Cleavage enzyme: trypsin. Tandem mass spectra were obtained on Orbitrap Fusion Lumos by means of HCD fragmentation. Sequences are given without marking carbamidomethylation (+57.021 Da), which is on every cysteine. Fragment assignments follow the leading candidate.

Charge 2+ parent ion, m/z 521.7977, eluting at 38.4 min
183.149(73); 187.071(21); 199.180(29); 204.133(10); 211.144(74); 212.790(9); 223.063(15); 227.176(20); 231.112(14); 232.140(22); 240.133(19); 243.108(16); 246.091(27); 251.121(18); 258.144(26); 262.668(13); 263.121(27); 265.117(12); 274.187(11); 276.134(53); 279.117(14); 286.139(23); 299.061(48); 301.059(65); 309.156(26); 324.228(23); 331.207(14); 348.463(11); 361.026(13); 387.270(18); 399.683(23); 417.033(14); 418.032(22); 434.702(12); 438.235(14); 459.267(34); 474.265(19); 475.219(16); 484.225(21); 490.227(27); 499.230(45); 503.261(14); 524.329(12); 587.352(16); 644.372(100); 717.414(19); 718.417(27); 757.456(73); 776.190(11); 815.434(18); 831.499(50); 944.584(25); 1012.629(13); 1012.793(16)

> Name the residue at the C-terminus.
R = arginine.

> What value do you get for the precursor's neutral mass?
The expression (m/z − 1.00728) × 2 evaluates to 1041.581 Da.

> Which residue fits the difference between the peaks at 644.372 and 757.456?
Observed 113.084, residue mass 113.084, matched to leucine or isoleucine (L/I).

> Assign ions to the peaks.
274.187 y2, 474.265 y4, 587.352 y5, 644.372 y6, 757.456 y7, 187.071 b2, 286.139 b3, 438.235 b5-H2O, 258.144 a3

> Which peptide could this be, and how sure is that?
EGVLGLEAVR - very strong, 99%

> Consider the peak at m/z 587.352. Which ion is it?
It is y5 at m/z 587.352: the last 5 residues (LEAVR), charge 1+.

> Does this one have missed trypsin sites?
It has none.